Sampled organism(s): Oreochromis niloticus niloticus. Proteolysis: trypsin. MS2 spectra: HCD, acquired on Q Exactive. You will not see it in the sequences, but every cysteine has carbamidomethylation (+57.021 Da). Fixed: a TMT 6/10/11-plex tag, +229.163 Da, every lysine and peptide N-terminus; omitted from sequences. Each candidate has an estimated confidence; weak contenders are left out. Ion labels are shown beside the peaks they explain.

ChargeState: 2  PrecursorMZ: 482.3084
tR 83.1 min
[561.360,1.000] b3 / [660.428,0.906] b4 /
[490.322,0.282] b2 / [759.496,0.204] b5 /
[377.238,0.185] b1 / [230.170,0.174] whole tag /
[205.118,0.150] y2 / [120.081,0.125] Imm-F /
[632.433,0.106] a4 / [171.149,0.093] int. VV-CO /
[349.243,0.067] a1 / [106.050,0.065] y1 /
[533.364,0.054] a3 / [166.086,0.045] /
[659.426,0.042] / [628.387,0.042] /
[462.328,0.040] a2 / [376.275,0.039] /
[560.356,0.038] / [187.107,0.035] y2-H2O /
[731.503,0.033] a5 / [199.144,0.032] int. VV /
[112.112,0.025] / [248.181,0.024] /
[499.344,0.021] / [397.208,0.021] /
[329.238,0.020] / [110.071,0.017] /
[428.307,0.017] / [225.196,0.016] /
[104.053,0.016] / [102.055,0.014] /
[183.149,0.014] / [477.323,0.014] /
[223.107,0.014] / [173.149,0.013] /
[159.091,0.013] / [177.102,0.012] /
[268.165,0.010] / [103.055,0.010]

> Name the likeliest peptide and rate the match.
FLAVVVS
Confidence: 99%

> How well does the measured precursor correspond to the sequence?
With a calculated m/z of 482.3075, the error comes to +2.0 ppm.

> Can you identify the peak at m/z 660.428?
The ion b4 accounts for m/z 660.428: the first 4 residues (FLAV), charge 1+.